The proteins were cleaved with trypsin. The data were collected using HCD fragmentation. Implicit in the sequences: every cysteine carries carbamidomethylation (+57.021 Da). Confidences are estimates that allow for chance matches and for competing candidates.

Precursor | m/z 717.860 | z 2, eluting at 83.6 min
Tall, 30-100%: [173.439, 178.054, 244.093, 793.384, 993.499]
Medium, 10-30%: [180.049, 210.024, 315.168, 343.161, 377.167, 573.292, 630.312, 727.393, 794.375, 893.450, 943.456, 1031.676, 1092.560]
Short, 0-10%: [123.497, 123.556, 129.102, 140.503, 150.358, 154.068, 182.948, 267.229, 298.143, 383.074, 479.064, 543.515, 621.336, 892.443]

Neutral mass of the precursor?
The neutral mass is 1433.705 Da, from (m/z − 1.00728) × 2.

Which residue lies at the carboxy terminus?
K = lysine.

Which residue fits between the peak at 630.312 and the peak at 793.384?
The spacing comes out at 163.072. That corresponds to tyrosine (Y), residue mass 163.063.

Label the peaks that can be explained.
y7 (793.384), y9 (993.499), b3 (244.093), y6 (630.312), b4 (343.161), a4 (315.168), y5 (573.292), y10 (1092.560), y3 (377.167), y8 (892.443), y1-H2O (129.102)

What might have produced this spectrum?
1. AGDVVTVYGPVDDK, 99%

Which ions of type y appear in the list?
y3, y5, y6, y7, y8, y9 and y10.

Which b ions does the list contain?
b3 and b4.

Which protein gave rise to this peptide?
RIMS-binding protein 3 (Rimbp3, Q3V0F0), residues 1566 to 1579.